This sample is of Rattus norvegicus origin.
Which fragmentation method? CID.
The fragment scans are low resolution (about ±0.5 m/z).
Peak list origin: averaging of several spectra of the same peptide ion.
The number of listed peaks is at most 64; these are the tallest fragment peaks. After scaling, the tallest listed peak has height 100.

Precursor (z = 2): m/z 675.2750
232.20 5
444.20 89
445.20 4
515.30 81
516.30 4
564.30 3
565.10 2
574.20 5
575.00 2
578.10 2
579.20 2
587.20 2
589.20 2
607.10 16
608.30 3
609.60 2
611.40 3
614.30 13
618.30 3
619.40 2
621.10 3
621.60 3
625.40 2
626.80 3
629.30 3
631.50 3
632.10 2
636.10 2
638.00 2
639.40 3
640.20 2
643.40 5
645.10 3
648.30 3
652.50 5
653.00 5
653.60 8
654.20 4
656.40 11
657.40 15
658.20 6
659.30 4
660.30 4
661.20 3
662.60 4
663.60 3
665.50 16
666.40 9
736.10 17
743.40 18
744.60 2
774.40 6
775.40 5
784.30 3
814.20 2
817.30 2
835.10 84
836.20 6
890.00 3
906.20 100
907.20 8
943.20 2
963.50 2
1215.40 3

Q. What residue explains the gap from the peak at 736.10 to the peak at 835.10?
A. A difference of 99.00 is observed; it matches valine (V), residue mass 99.07.

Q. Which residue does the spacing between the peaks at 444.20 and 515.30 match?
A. Subtraction gives 71.10, which matches the residue mass of alanine (A) (71.04).

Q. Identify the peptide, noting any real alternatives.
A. C[+39.9949]NEGYEVAPDGR - 99%

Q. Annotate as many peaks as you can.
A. 906.20 -> b8 or y8, 444.20 -> y4, 835.10 -> b7, 515.30 -> y5, 743.40 -> y7, 736.10 -> b6, 607.10 -> b5, 614.30 -> y6, 836.20 -> b7 isotope, 232.20 -> y2, 445.20 -> y4 isotope, 516.30 -> y5 isotope, 817.30 -> b7-H2O, 579.20 -> a5, 963.50 -> y9, 589.20 -> b5-H2O, 744.60 -> y7 isotope

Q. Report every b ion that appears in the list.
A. b5, b6 and b7.

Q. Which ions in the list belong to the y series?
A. y2, y4, y5, y6, y7 and y9.